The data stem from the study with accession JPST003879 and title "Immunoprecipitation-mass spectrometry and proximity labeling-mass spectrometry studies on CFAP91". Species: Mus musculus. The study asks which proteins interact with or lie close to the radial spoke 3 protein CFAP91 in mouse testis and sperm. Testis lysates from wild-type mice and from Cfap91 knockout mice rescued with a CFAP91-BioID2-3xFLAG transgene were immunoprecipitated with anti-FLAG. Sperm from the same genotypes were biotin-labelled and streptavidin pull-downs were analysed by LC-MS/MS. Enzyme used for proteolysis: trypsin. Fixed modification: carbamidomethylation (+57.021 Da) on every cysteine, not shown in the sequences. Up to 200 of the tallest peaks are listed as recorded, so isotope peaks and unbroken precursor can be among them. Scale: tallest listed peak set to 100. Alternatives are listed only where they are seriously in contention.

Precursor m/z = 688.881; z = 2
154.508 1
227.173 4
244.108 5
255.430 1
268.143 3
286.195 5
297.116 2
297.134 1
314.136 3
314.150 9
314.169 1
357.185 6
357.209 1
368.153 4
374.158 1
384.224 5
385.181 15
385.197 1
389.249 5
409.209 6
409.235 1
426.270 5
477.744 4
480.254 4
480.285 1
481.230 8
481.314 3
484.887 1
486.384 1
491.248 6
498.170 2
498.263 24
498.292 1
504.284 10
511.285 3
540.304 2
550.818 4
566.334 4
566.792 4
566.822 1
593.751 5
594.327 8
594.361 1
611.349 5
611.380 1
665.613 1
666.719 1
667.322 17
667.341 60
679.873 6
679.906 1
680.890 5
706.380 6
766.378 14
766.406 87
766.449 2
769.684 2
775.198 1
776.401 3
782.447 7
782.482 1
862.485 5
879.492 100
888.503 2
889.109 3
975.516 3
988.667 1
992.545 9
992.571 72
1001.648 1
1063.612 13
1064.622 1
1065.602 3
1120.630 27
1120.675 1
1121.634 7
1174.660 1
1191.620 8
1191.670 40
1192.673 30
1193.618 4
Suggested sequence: GANAALLVYDITR
Assignment confidence: very high
Theoretical neutral mass: 1375.7460 Da
Explained intensity: 61%
Backbone bonds with an ion: 7 of 12
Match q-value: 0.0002
Source protein: Ras-related protein Rab-17 (Rab17, P35292)
Species: Mus musculus
Order not shown by the fragments: G1-A4, I11-R13
Peak labels: int LL (227.173), b(4)-17 (297.116), b(4) (314.150), a(5) (357.185), b(5)-17 (368.153), b(5) (385.181), y(3) (389.249), b(6)-18 (480.254), int LVYD (491.248), b(6) (498.263), y(4) (504.284), b(7)-17 (594.327), b(7) (611.349), y(5) (667.341), prec-18^2 (679.873), y(6) (766.406), y(7) (879.492), y(8) (992.571), y(9) (1063.612), y(9) isotope (1064.622)